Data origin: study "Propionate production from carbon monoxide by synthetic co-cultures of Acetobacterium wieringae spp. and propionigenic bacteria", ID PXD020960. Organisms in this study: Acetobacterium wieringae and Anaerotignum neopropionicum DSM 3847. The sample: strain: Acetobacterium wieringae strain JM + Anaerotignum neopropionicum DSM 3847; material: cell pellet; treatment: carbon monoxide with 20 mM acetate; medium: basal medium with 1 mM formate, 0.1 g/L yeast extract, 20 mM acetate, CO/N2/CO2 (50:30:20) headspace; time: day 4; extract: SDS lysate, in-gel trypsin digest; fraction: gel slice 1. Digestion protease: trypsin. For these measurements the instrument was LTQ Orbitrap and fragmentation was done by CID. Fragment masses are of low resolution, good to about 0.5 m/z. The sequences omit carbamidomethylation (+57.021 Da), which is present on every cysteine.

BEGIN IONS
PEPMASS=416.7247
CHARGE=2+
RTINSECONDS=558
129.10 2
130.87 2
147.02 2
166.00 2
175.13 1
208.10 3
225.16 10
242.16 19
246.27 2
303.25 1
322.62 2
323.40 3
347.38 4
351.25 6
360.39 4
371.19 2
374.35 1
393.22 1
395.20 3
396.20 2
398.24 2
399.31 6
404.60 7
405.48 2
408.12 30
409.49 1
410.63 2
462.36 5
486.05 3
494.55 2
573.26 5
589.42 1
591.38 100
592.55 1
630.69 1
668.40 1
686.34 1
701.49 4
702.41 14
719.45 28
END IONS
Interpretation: IQEDTVK (99%)
Modified residues: none; Elemental formula: C35H61N9O14; Explained intensity: 79%; Bonds covered: 5 of 6; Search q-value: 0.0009; Measured neutral mass: 831.435 Da; Order not fixed by the main ion series: T5-V6
Peak annotations: y5+ = 591.38 | prec-H2O++ = 408.12 | y6+ = 719.45 | b2+ = 242.16 | y6-NH3+ = 702.41 | b2-NH3+ = 225.16 | y5-H2O+ = 573.26 | y4+ = 462.36 | y6++ = 360.39 | y6-H2O+ = 701.49 | y3+ = 347.38 | b3+ = 371.19 | y1+ = 147.02 | y5+ 13C = 592.55